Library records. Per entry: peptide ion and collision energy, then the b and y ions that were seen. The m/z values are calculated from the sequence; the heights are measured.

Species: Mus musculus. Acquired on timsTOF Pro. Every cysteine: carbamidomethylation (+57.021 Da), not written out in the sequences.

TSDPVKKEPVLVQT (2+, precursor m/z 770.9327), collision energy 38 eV
(304.11, 40) <b3>
(347.19, 55) <y3>
(401.17, 24) <b4>
(460.28, 56) <y4>
(500.24, 46) <b5>
(628.33, 8) <b6>
(656.40, 81) <y6>
(756.43, 22) <b7>
(785.44, 44) <y7>
(885.47, 56) <b8>
(913.54, 18) <y8>
(982.52, 36) <b9>
(1081.59, 100) <b10>

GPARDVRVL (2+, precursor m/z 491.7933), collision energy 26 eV
(382.22, 100) <b4>
(387.27, 56) <y3>
(486.34, 20) <y4>
(497.25, 76) <b5>
(596.32, 19) <b6>
(601.37, 72) <y5>
(851.48, 36) <b8>

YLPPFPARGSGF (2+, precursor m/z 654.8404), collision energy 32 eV
(374.21, 100) <b3>
(523.26, 65) <y5>
(618.33, 73) <b5>
(691.35, 66) <y7>
(838.42, 61) <y8>
(935.47, 71) <y9>
(1032.53, 66) <y10>

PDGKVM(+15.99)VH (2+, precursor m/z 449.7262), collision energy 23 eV
(398.20, 30) <b4>
(402.18, 24) <y3>
(497.27, 46) <b5>
(501.25, 43) <y4>
(629.34, 22) <y5>
(644.31, 26) <b6>
(686.37, 100) <y6>
(743.38, 37) <b7>
(801.39, 65) <y7>

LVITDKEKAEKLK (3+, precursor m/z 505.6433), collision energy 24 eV
(388.29, 15) <y3>
(517.33, 7) <y4>
(542.32, 15) <b5>
(544.82, 21) <y9^2+>
(588.37, 21) <y5>
(595.34, 81) <y10^2+>
(628.37, 14) <b11^2+>
(651.89, 100) <y11^2+>
(701.42, 36) <y12^2+>
(716.47, 18) <y6>
(799.46, 9) <b7>
(845.51, 17) <y7>
(973.60, 11) <y8>
(1088.63, 15) <y9>

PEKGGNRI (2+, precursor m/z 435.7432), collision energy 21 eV
(412.22, 29) <b4>
(459.27, 43) <y4>
(469.24, 47) <b5>
(516.29, 100) <y5>
(644.38, 96) <y6>
(773.43, 45) <y7>

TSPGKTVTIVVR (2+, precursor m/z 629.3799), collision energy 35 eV
(373.26, 9) <y3>
(471.26, 43) <b5>
(486.34, 19) <y4>
(572.30, 33) <b6>
(587.39, 63) <y5>
(671.37, 55) <b7>
(686.46, 84) <y6>
(787.50, 78) <y7>
(915.60, 22) <y8>
(972.62, 100) <y9>
(1069.67, 61) <y10>

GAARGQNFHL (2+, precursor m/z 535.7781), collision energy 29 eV
(356.20, 20) <b4>
(413.23, 21) <b5>
(416.23, 61) <y3>
(530.27, 52) <y4>
(541.28, 85) <b6>
(655.33, 100) <b7>
(658.33, 27) <y5>
(715.35, 33) <y6>
(802.40, 94) <b8>
(871.45, 13) <y7>
(939.45, 38) <b9>
(942.49, 41) <y8>